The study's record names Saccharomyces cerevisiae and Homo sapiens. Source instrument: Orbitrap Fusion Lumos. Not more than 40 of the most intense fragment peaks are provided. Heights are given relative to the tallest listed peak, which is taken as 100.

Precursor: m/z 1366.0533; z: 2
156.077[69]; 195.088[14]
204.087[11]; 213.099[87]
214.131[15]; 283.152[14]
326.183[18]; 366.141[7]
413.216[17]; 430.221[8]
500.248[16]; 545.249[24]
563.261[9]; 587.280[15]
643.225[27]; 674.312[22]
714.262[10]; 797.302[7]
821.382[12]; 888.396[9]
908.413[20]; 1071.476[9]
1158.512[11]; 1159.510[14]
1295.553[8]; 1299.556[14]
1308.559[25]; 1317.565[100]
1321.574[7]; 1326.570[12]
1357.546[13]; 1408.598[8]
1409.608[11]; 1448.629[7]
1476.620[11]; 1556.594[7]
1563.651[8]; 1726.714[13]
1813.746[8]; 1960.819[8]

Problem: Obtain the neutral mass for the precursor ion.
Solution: The calculation (m/z − 1.00728) × 2 returns 2730.092 Da.

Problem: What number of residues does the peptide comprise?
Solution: A total of 25 residues.

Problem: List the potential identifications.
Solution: RGS(ph)FDATGNSSYSYSYSFSSSSIGH
Chance of being right: 99%

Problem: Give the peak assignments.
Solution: 156.077 is y_1; 195.088 is y_2-H2O; 213.099 is y_2; 214.131 is b_2; 283.152 is b_3-H3PO4; 326.183 is y_3; 413.216 is y_4; 430.221 is b_4-H3PO4; 500.248 is y_5; 545.249 is b_5-H3PO4; 587.280 is y_6; 643.225 is b_5; 674.312 is y_7; 714.262 is b_6; 797.302 is b_7-H2O; 821.382 is y_8; 888.396 is b_9-H3PO4; 908.413 is y_9; 1071.476 is y_10; 1158.512 is y_11; 1159.510 is y_11 iso1; 1321.574 is y_12; 1357.546 is parent-NH3++; 1408.598 is y_13; 1409.608 is y_13 iso1

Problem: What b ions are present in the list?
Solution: b2, b5 and b6.